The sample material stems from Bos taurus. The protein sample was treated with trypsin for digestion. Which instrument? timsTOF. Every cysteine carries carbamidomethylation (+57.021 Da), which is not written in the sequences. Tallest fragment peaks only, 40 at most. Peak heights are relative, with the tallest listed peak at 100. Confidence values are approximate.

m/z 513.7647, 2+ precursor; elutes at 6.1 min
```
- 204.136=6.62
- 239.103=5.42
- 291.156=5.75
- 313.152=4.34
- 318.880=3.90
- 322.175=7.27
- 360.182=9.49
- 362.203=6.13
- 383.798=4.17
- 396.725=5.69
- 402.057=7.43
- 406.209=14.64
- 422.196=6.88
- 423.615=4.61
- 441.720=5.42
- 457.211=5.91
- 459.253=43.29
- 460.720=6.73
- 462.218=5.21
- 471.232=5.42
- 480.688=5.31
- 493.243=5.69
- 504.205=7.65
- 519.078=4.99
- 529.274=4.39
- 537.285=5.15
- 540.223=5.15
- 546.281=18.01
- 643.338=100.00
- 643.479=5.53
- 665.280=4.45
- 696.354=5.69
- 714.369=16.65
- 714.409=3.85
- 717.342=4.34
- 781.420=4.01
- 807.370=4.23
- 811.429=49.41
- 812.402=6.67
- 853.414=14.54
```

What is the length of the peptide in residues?
It contains 12 residues.

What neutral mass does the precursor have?
Neutral mass = 2 × (m/z − 1.00728) = 1025.515 Da.

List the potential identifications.
SGAPAPSPASGK
Est. probability: 99%

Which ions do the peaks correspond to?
{"y2+": 204.136, "b4+": 313.152, "y7++": 322.175, "y4+": 362.203, "y5+": 459.253, "y6+": 546.281, "y7+": 643.338, "y8-H2O+": 696.354, "y8+": 714.369, "y9+": 811.429}

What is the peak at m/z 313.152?
That's b4+ at m/z 313.152, in other words the first 4 residues (SGAP), charge 1+.